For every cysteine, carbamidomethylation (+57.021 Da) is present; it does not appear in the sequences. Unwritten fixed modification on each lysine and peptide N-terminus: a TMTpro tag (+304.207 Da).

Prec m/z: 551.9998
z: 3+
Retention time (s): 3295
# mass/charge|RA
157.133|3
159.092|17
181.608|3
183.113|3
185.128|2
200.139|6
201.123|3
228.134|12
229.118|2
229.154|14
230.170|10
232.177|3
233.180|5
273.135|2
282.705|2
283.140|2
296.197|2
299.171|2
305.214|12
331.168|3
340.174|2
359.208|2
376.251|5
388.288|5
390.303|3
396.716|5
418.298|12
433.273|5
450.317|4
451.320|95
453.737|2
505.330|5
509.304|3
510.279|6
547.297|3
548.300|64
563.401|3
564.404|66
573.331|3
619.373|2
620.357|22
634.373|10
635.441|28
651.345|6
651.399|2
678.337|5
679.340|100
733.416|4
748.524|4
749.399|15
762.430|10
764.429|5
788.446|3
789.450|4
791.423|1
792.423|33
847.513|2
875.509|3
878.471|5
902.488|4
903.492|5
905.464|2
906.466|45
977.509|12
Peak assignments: {"157.133": "int LA-CO", "185.128": "int LA", "200.139": "int LN-CO", "228.134": "int LN", "282.705": "y2++", "299.171": "int NLA", "305.214": "tag ion", "376.251": "b1", "433.273": "b2", "451.320": "y1", "548.300": "b3", "564.404": "y2", "635.441": "y3", "651.345": "a4", "679.340": "b4", "748.524": "y4", "764.429": "a5", "792.423": "b5", "878.471": "a6", "906.466": "b6"}
Possible peptides: {"AGDMLNLALK": "confident"}
Modifications: only the fixed ones
Monoisotopic mass: 1652.9781 Da
Bonds covered: 9 of 9
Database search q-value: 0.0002
Taxon: Homo sapiens
Measured neutral mass: 1652.978 Da
Residues whose order the peaks leave open: none

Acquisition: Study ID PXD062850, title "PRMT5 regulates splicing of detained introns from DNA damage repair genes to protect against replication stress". In terms of species, the sample is from Homo sapiens. Recorded for this sample: material: Merkel cell carcinoma cells. The protein sample was treated with trypsin for digestion. Acquisition: HCD on Orbitrap Eclipse.